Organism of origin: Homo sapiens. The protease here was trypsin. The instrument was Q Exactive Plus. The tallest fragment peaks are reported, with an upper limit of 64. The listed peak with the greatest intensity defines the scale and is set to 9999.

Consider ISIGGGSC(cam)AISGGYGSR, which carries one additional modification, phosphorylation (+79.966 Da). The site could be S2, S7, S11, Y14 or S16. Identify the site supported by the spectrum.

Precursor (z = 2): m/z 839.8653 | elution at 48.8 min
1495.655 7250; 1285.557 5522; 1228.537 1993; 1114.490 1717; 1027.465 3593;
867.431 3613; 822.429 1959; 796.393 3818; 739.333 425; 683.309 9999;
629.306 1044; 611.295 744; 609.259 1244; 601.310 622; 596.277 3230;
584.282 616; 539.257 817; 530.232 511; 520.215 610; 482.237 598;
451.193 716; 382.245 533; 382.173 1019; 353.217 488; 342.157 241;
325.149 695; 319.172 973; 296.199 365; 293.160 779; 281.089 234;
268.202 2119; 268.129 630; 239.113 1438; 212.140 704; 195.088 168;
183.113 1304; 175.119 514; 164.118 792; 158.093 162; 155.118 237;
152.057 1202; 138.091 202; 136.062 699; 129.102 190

The modified residue is S2: IS(ph)IGGGSC(cam)AISGGYGSR. Ion(s) y11 at 1114.490, y13 at 1228.537 and y14 at 1285.557: match for S2, no match for S7. S2, not S11, is consistent with y7 at 683.309, y8 at 796.393 and y14 at 1285.557. y7 at 683.309, y8 at 796.393 and y14 at 1285.557: consistent with S2, not with Y14.

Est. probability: 99%
Ion assignments: 158.093 (y1-17); 175.119 (y1); 183.113 (b2-98); 281.089 (b2); 296.199 (b3-98); 319.172 (y3); 353.217 (b4-98); 451.193 (b4); 482.237 (y4); 539.257 (y5); 596.277 (y6); 683.309 (y7); 796.393 (y8); 867.431 (y9); 1027.465 (y10); 1114.490 (y11); 1228.537 (y13); 1285.557 (y14)